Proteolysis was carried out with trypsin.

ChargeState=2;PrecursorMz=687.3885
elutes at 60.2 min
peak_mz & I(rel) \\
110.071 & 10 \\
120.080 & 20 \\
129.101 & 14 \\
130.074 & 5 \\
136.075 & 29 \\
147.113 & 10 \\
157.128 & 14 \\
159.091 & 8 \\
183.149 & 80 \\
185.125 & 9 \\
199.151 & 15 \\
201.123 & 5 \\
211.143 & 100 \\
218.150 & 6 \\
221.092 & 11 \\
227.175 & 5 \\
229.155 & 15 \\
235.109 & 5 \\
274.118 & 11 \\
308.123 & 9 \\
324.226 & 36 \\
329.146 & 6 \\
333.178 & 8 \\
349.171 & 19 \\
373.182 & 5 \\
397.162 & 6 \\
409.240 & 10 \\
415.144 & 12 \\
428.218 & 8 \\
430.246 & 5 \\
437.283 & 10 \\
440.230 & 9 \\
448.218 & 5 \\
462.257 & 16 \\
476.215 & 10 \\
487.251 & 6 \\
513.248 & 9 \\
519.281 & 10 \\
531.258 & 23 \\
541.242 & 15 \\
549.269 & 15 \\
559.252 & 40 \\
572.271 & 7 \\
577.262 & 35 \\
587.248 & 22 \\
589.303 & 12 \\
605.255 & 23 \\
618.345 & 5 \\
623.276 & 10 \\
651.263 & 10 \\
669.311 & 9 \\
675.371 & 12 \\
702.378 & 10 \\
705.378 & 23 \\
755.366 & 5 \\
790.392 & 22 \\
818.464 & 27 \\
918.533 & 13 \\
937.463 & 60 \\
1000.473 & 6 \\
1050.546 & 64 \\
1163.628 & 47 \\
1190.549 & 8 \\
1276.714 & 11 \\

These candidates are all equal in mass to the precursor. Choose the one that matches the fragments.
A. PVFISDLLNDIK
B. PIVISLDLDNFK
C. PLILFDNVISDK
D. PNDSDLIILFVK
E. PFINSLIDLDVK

(C)

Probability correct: 99%
Identified fragments:
147.113 y(1)
349.171 y(3)
462.257 y(4)
675.371 y(6)
790.392 y(7)
937.463 y(8)
1050.546 y(9)
1163.628 y(10)
1276.714 y(11)
211.143 b(2)
324.226 b(3)
129.101 y(1)-H2O
183.149 a(2)
201.123 internal IS
227.175 internal LI
329.146 internal DNV
476.215 internal FDNV
120.080 imm(F)